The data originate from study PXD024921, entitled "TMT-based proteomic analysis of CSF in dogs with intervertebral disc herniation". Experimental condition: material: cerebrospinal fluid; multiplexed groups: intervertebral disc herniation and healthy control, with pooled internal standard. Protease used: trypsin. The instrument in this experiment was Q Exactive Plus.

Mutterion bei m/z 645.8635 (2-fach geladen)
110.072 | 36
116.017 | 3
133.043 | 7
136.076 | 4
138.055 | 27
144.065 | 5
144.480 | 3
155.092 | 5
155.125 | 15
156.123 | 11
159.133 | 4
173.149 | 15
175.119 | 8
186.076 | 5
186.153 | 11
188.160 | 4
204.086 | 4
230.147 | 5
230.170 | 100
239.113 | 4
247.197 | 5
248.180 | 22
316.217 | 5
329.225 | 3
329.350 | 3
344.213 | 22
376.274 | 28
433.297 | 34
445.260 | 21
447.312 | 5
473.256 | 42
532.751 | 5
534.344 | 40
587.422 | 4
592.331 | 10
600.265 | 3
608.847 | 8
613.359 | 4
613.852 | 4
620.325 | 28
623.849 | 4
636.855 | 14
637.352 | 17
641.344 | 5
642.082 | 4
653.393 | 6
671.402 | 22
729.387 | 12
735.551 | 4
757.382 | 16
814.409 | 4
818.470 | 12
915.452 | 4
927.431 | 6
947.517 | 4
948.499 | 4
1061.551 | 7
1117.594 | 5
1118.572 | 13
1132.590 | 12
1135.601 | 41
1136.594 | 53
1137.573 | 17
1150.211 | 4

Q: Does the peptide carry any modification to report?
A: Yes, the following: a TMT 6/10/11-plex tag on the N-terminus and a TMT 6/10/11-plex tag on K7.

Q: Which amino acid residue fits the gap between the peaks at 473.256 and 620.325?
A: The gap amounts to 147.069; the matching residue is phenylalanine (F) at residue mass 147.068.

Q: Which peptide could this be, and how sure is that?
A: (+229.16)-NEFHTGK(+229.16)
Match confidence: 99%
Competing matches: none

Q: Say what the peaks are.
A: {"imm. H": 110.07, "intact tag": 230.17, "internal-HT": 239.11, "a1": 316.22, "b1": 344.21, "y1": 376.27, "y2": 433.30, "a2": 445.26, "b2": 473.26, "y3": 534.34, "a3": 592.33, "b3": 620.33, "prec-H2O++": 636.86, "prec-NH3++": 637.35, "y4-H2O": 653.39, "y4": 671.40, "a4": 729.39, "b4": 757.38, "y5": 818.47, "b6": 915.45, "y6": 947.52}

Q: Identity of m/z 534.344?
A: At m/z 534.344 the ion is y3, which denotes the last 3 residues (TGK), charge 1+.

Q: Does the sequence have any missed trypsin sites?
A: No.

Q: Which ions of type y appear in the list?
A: y1, y2, y3, y4, y5 and y6.